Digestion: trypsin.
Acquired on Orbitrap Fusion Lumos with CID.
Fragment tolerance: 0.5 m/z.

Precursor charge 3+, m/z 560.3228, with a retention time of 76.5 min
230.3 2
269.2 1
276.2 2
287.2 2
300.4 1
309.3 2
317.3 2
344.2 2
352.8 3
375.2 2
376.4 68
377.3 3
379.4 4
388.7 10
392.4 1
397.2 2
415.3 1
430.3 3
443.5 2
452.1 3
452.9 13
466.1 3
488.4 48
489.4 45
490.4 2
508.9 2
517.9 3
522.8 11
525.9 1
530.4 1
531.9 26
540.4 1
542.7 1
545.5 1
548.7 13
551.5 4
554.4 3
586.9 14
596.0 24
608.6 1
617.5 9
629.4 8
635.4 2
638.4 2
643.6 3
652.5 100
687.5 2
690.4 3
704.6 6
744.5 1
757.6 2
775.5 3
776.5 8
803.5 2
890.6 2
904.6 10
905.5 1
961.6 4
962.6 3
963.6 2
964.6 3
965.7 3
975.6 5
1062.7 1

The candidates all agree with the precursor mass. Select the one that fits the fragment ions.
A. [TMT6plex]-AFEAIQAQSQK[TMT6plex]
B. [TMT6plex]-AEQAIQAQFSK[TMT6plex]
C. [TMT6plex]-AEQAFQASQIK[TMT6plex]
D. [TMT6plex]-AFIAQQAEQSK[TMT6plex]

The answer is C, [TMT6plex]-AEQAFQASQIK[TMT6plex]. Count of matched b and y ions: 2 for A, 4 for B, 16 for C and 1 for D.

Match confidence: near certain, 99%
Labelled peaks:
y1	376.4
y2	489.4
y3	617.5
y4	704.6
y4++	352.8
y5	775.5
b2	430.3
b4	629.4
b5	776.5
b6	904.6
b7	975.6
b7++	488.4
b8++	531.9
b9++	596.0
b10++	652.5
y5-H2O++	379.4
b8-H2O++	522.8
b9-H2O++	586.9
b10-H2O++	643.6
b5++ or y5++	388.7
y1 iso1	377.3
y2 iso1	490.4
b6 iso1	905.5